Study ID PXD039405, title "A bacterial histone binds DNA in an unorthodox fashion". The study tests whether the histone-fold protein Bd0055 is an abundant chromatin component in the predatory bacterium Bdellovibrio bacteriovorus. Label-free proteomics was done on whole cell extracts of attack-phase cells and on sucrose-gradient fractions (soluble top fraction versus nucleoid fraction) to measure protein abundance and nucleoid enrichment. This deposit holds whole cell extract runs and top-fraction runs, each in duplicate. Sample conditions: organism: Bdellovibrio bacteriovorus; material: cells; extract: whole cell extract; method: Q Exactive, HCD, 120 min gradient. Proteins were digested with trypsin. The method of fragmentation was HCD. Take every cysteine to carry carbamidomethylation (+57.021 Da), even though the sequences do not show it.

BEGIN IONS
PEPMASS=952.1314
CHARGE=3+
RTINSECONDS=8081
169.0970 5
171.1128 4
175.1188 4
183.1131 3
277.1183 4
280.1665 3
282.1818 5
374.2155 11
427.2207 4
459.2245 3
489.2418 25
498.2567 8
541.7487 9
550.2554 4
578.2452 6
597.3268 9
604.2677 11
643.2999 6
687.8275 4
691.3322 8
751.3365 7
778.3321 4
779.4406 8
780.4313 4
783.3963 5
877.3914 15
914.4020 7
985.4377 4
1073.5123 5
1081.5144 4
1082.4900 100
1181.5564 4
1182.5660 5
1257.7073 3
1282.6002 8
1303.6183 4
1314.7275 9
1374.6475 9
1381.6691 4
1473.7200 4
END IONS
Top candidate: VAEDYLGEPVTEAVVTVPAYFN(+0.98)DAQR
Match confidence: 99%
Modifications: deamidation on N22
Chemical formula: C128H192N30O44
Intensity explained: 80%
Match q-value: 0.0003
Source protein: Chaperone protein DnaK (dnaK, Q6MNF8)
Species: Bdellovibrio bacteriovorus
Order taken from the database: V1-A2, E3-Y5, G7-E8, P9-V10, T11-E12, A24-Q25
Peak annotations: 169.0970 -> internal-PA | 171.1128 -> b2 | 175.1188 -> y1 | 374.2155 -> y3 | 427.2207 -> internal-EPVT | 489.2418 -> y4 | 498.2567 -> internal-PVTEA | 541.7487 -> y9^2+ | 578.2452 -> b5 | 597.3268 -> internal-PVTEAV | 604.2677 -> y5 | 691.3322 -> b6 | 751.3365 -> y6 | 877.3914 -> b8 | 914.4020 -> y7 | 985.4377 -> y8 | 1073.5123 -> b10 | 1082.4900 -> y9 | 1181.5564 -> y10 | 1182.5660 -> y10 M+1 | 1282.6002 -> y11 | 1303.6183 -> b12 | 1374.6475 -> b13 | 1381.6691 -> y12 | 1473.7200 -> b14